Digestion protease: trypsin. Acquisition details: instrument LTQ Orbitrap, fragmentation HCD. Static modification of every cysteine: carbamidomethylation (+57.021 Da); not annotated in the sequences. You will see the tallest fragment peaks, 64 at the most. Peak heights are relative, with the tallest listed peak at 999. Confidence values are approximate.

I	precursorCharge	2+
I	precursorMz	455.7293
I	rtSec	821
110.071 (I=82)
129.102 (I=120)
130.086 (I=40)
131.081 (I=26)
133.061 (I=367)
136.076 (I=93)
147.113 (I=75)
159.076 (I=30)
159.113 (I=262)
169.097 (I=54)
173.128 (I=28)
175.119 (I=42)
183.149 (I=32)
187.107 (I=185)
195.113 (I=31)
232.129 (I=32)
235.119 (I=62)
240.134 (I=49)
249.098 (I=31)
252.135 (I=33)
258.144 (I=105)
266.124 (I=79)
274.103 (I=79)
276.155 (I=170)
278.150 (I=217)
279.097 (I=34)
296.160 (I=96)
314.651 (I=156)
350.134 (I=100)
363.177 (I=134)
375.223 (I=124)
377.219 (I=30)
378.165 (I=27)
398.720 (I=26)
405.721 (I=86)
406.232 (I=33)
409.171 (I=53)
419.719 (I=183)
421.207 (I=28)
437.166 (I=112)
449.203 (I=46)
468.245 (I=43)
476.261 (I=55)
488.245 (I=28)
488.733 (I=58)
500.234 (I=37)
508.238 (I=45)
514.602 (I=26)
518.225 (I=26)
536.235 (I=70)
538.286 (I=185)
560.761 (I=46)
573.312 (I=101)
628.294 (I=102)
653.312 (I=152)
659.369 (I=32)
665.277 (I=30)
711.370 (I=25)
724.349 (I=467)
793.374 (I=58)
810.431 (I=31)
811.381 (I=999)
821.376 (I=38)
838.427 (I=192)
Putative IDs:
- VSADYVEK, probability 99%
Elemental formula: C40H63N9O15
Precursor mass error: -0.3 ppm
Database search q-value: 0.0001
Stretches of unproven order: none
Peak annotations:
mz,ion
811.381,y(7)
724.349,y(6)
159.113,a(2)
187.107,b(2)
538.286,y(4)
276.155,y(2)
653.312,y(5)
375.223,y(3)
129.102,y(1)-H2O
437.166,internal SADY
258.144,b(3)
350.134,internal ADY
136.076,immonium Y
274.103,internal SAD
147.113,y(1)
536.235,b(5)
793.374,y(7)-H2O
169.097,b(2)-H2O
240.134,b(3)-H2O
449.203,internal ADYV
508.238,a(5)
130.086,y(1)-NH3
279.097,internal DY
159.076,internal SA
378.165,internal DYV
518.225,b(5)-H2O
131.081,internal SA-CO